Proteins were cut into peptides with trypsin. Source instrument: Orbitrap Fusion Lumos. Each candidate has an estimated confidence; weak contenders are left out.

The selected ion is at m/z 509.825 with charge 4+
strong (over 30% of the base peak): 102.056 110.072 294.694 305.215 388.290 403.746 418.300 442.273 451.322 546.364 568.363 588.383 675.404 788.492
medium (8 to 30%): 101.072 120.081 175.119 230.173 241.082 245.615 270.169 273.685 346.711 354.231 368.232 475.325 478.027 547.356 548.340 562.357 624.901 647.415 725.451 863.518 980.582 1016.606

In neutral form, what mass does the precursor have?
With 1.00728 as the proton mass, (m/z − 1.00728) × 4 = 2035.271 Da.

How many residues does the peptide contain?
9 residues.

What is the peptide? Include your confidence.
(+304.21)-IQELLDK(+304.21)HK(+304.21)
Reliability: 99%
Other possibilities: none found

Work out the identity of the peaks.
ion	m/z
H immonium	110.07
b3	675.40
b1	418.30
y1	451.32
cleaved tag	305.22
b2	546.36
y2²⁺	294.69
y2	588.38
b4	788.49
E immonium	102.06
y4²⁺	568.36
b6	1016.61
Q immonium	101.07
y5²⁺	624.90
a3	647.42
int(DK(+304.21))	548.34

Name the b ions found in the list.
b1, b2, b3, b4 and b6.

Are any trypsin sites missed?
The peptide has 1, after K7.

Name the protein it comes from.
Junction-mediating and -regulatory protein (Jmy, Q9QXM1), residues 333 to 341.